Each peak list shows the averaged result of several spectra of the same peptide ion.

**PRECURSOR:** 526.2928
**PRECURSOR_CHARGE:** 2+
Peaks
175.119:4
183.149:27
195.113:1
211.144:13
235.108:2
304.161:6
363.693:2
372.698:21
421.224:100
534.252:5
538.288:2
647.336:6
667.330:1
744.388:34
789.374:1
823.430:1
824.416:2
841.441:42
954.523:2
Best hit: PLPPLTEER
Posterior probability: 99%
Alternatives: nothing close
Cleavages seen: 7 of 8 | From protein: Ribosome-recycling factor (frr, P0A805) | Position in protein: 101-109 | Protein's organism: Escherichia coli
Interpreted peaks: y1 (175.12), a2 (183.15), int(PP) (195.11), b2 (211.14), y2 (304.16), y6-H2O 2+ (363.69), y6 2+ (372.70), y7 2+ (421.22), y4 (534.25), int(PPLTE) (538.29), y5 (647.34), int(PPLTEE) (667.33), y6 (744.39), y7-H2O (823.43), y7-NH3 (824.42), y7 (841.44), y8 (954.52)

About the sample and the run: Species sampled: Escherichia coli. MS2 fragmentation method: HCD.